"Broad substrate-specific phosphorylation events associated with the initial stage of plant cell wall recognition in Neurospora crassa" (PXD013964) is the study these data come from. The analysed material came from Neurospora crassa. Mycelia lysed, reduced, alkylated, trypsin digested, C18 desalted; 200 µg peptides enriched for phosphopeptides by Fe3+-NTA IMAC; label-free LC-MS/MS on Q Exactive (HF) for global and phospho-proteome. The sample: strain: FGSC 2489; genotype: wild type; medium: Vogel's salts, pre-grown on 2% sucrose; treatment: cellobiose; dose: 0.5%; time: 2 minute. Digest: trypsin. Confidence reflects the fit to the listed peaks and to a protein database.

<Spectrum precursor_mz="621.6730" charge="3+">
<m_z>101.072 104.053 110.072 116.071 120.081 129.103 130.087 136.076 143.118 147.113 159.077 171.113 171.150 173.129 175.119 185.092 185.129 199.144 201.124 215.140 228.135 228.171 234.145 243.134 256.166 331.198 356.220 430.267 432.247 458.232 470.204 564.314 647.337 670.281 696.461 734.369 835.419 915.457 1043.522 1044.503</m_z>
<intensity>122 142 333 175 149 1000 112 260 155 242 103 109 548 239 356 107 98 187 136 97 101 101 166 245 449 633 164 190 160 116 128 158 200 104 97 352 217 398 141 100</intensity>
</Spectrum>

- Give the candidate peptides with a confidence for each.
  VKLELLSASSTSSQTPSK (confidence 99%)

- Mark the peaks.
  129.103 = y1-18 | 331.198 = y3 | 734.369 = y7 | 147.113 = y1 | 835.419 = y8 | 647.337 = y6 | 234.145 = y2 | 356.220 = internal LEL | 432.247 = y4 | 101.072 = immonium Q | 130.087 = y1-17 | 228.171 = b2 | 696.461 = b6

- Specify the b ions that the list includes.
  b2 and b6.